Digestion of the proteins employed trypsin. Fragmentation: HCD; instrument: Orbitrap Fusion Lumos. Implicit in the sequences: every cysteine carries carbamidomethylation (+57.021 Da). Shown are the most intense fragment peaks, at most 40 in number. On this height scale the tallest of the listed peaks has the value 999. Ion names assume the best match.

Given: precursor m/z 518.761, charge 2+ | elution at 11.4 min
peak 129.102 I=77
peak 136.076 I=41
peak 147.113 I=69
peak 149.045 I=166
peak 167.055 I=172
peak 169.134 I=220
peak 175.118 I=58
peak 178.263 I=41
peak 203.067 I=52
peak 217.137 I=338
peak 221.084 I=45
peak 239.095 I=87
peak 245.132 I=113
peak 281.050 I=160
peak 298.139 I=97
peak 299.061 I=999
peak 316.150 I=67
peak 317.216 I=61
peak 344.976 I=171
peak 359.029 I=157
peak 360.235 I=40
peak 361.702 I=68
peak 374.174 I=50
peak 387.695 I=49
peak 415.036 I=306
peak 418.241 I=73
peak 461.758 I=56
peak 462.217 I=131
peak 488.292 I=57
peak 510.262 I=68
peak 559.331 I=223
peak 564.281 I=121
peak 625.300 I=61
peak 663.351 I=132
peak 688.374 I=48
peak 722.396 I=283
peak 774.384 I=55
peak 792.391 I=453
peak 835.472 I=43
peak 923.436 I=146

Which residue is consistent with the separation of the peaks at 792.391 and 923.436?
The gap is 131.045, which matches methionine (M), residue mass 131.040.

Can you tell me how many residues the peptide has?
It contains 8 residues.

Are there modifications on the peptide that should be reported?
No, none.

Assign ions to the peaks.
y1 +K	147.11
y4 +CKE	564.28
y5 +V	663.35
y6 +E	792.39
y7 +M	923.44
y7++	462.22
b2 +LM	245.13
b3 +E	374.17
y1-H2O	129.10
y6-H2O	774.38
y6-H2O++	387.70
a2	217.14

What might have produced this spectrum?
LMEVCKEK
Estimated probability: 99%
Runners-up: none found
Likely interfering peptide: DSLYAQGKR (2+, m/z 519.27): y1 175.12, b2 203.07, b3 316.15, y3 360.24, y4 488.29, y5 559.33, y6 722.40